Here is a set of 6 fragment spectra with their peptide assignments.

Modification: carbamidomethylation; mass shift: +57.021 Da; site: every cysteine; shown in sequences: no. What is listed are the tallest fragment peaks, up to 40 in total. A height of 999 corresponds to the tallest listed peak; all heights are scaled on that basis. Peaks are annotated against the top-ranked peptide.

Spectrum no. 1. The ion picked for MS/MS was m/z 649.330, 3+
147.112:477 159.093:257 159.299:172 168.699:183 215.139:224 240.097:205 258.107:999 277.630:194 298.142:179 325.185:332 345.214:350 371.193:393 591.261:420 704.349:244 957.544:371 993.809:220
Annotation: 147.112 y1, 591.261 y5, 704.349 y6, 258.107 b3, 371.193 b4, 240.097 b3-18
Top hit: GAEILQQLSTSNIEDAEK
Conf.: very likely, 90%
Calculated monoisotopic mass: 1944.9640 Da
Explained intensity: 52%
Cleavages seen: 5 of 17
Precursor neutral mass: 1944.968 Da

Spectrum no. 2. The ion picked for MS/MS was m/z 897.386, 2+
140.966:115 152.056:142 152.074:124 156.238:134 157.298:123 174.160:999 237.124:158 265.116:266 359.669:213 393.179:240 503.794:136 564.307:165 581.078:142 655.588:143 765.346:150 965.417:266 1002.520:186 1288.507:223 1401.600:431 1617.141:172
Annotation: 765.346 y6, 965.417 y8, 1288.507 y10, 1401.600 y11, 265.116 b2, 393.179 b3, 237.124 a2
Top hit: TYQLCYAEMCGIER
Conf.: very likely, 90%
Calculated monoisotopic mass: 1792.7583 Da
Explained intensity: 38%
Cleavages seen: 5 of 13
Precursor neutral mass: 1792.757 Da

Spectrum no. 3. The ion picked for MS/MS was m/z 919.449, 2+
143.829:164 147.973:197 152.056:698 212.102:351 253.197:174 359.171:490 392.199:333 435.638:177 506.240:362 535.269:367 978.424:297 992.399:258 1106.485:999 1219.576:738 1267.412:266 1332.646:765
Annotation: 535.269 y4, 978.424 y8, 1106.485 y9, 1219.576 y10, 1332.646 y11, 212.102 b2, 359.171 b3, 506.240 b4
Top hit: NPFFLIQDVNDMQTR
Conf.: near certain, 99%
Calculated monoisotopic mass: 1836.8829 Da
Explained intensity: 66%
Cleavages seen: 7 of 14
Precursor neutral mass: 1836.883 Da

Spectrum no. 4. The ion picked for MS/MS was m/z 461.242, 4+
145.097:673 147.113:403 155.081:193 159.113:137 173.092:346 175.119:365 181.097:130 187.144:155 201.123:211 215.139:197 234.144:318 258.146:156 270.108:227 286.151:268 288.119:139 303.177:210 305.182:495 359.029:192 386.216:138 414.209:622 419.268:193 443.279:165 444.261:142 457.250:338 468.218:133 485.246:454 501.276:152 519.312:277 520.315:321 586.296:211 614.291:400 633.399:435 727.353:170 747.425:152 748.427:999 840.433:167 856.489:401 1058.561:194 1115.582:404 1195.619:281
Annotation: 147.113 y1, 501.276 y8(2+), 1115.582 y9, 286.151 b2, 414.209 b3, 485.246 b4, 614.291 b5, 258.146 y2-18, 468.218 b4-17, 386.216 a3, 457.250 a4, 586.296 a5
Top hit: REQAEINDRLNNLEK
Conf.: near certain, 99%
Calculated monoisotopic mass: 1840.9391 Da
Explained intensity: 32%
Cleavages seen: 7 of 14
Precursor neutral mass: 1840.939 Da

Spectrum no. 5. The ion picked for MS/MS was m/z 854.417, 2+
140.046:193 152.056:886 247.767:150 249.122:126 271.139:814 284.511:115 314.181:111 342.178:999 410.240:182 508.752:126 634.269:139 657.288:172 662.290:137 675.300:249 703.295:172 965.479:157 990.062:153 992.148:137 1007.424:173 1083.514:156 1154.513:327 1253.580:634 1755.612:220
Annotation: 662.290 y6, 1007.424 y9, 1154.513 y10, 1253.580 y11, 271.139 b3, 342.178 b4, 314.181 a4
Top hit: GVNAIVFMVDAADEEK
Conf.: very likely, 90%
Calculated monoisotopic mass: 1706.8185 Da
Explained intensity: 49%
Cleavages seen: 6 of 15
Precursor neutral mass: 1706.819 Da

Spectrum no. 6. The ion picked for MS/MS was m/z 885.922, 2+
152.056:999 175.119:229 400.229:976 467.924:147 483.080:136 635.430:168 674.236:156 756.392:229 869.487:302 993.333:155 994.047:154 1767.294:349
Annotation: 175.119 y1, 400.229 y4, 756.392 y7, 869.487 y8, 674.236 b5
Top hit: YSYMEEVIENIPGAR
Conf.: very likely, 90%
Calculated monoisotopic mass: 1769.8294 Da
Explained intensity: 47%
Cleavages seen: 5 of 14
Precursor neutral mass: 1769.829 Da

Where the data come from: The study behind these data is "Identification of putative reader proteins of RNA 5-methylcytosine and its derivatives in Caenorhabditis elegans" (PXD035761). The biological source of the sample is Caenorhabditis elegans. The proteins underwent trypsin digestion. Measurements were performed with Q Exactive as the instrument. Where isotope peaks gave a fragment's charge, it was converted to its singly charged m/z.